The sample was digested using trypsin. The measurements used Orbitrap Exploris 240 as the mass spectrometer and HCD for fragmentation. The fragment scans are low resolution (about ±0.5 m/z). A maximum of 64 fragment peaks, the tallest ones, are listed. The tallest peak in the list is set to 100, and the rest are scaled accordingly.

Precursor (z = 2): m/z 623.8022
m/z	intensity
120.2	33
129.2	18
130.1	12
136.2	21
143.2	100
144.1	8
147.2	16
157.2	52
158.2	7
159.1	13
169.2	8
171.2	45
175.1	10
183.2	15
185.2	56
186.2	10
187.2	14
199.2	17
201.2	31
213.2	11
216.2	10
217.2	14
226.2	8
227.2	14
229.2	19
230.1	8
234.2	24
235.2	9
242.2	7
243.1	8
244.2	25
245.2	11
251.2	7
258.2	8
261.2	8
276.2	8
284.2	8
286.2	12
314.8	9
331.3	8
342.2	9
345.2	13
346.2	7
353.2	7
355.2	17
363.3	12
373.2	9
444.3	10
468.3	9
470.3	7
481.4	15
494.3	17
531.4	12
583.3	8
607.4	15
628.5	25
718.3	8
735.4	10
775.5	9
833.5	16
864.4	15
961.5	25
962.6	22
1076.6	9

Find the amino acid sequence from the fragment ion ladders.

At charge 2+, a precursor m/z of 623.8022 gives a neutral mass of 1245.590 Da.

The y series is read from the C-terminus and starts from water plus a proton (19.018):
y1 147.2: +128.2 = K/Q
y2 234.2: +87.0 = S
y3 363.3: +129.1 = E
y4 494.3: +131.0 = M
y5 607.4: +113.1 = L/I
y6 735.4: +128.0 = K/Q
y7 864.4: +129.0 = E
y8 961.5: +97.1 = P
y9 1076.6: +115.1 = D
MH+ - last y ion: 170.0 = a mass that would fit A + V, or G + L/I

Start at 1.007 (a proton) and follow the b series from the N-terminus:
b2 171.2: +170.2 = a mass that would fit A + V, or G + L/I
b3 286.2: +115.0 = D

Putting the steps together: [170.2 Da]DPE(K/Q)LMES(K/Q). This is not a full sequence. I and L are not distinguished.

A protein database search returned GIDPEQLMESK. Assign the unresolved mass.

GI weighs 170.106, for the gap of 170.2.
Whole peptide: calculated 1245.591 Da, measured 1245.590.

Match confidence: near certain, 99%
Ions assigned:
129.2 → y1-H2O
143.2 → a2
147.2 → y1
171.2 → b2
216.2 → y2-H2O
234.2 → y2
258.2 → a3
286.2 → b3
345.2 → y3-H2O
355.2 → a4
363.3 → y3
481.4 → y8^2
494.3 → y4
607.4 → y5
718.3 → y6-NH3
735.4 → y6
864.4 → y7
961.5 → y8
1076.6 → y9